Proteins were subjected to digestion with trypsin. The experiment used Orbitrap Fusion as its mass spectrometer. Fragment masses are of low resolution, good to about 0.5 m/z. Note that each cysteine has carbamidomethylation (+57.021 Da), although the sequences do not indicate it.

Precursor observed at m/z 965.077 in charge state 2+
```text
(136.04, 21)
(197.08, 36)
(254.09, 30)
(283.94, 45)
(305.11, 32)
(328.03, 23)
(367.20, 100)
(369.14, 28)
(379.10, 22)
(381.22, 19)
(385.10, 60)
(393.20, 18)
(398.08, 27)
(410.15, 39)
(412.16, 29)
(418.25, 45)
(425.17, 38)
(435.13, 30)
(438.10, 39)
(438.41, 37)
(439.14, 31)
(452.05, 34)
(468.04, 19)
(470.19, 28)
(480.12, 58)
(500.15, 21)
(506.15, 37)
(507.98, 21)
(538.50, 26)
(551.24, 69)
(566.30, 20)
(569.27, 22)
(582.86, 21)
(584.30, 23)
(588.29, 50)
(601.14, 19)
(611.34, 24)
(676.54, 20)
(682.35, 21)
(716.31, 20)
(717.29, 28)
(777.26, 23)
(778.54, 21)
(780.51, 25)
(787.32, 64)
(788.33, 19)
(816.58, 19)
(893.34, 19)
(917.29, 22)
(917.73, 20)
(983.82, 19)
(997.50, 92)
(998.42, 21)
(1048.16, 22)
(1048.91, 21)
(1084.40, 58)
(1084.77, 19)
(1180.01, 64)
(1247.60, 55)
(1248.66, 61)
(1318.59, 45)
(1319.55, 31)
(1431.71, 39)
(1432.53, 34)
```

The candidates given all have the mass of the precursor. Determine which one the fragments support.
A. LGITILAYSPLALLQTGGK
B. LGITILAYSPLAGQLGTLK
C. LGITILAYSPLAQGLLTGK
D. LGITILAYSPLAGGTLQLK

LGITILAYSPLAQGLLTGK, candidate C. b and y ions with a match: 11 for A, 12 for B, 14 for C and 11 for D.

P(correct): 99%
Peak identities:
* 367.20 = b4-H2O
* 997.50 = y10
* 787.32 = y8
* 385.10 = b4
* 1084.40 = y11
* 480.12 = b5-H2O
* 1247.60 = y12
* 588.29 = y6
* 418.25 = y4
* 1318.59 = y13
* 1431.71 = y14
* 1432.53 = y14 isotope
* 305.11 = y3
* 1319.55 = y13 isotope
* 470.19 = a5
* 611.34 = b6
* 998.42 = y10 isotope
* 682.35 = b7
* 136.04 = imm Y
* 716.31 = y7
* 788.33 = y8 isotope